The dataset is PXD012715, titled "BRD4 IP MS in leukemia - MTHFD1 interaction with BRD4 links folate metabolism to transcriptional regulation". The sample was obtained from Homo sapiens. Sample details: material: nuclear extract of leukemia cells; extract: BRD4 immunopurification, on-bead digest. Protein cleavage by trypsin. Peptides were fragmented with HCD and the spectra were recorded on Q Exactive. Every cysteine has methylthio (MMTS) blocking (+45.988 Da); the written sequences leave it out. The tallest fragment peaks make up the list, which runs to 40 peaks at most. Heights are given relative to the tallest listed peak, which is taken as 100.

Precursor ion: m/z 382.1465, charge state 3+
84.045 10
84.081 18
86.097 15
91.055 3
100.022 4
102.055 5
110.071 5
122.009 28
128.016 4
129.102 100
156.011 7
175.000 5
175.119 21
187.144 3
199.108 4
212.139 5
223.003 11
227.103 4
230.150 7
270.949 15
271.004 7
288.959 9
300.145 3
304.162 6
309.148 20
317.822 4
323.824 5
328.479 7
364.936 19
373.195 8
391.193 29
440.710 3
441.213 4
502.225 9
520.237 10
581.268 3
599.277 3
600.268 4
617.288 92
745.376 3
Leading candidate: CCTKPESER (99%)
PTMs: only the fixed ones | Theoretical neutral mass: 1143.4181 Da | Mass error: -0.4 ppm | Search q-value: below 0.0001 | Protein match: Albumin (ALB, P02769) | Residues: 460-468 | Precursor neutral mass: 1143.418 Da
Assignments:
  617.29 y5
  391.19 y3
  122.01 a1
  175.12 y1
  309.15 y5(2+)
  84.08 immonium K-NH3
  520.24 y4
  84.05 immonium E-H2O
  502.23 y4-H2O
  373.20 y6(2+)
  230.15 internal-TK
  271.00 a2
  304.16 y2
  102.06 immonium E
  212.14 internal-TK-H2O
  199.11 internal-PE-CO
  227.10 internal-PE
  600.27 y5-NH3
  599.28 y5-H2O
  745.38 y6
  300.15 y5-H2O(2+)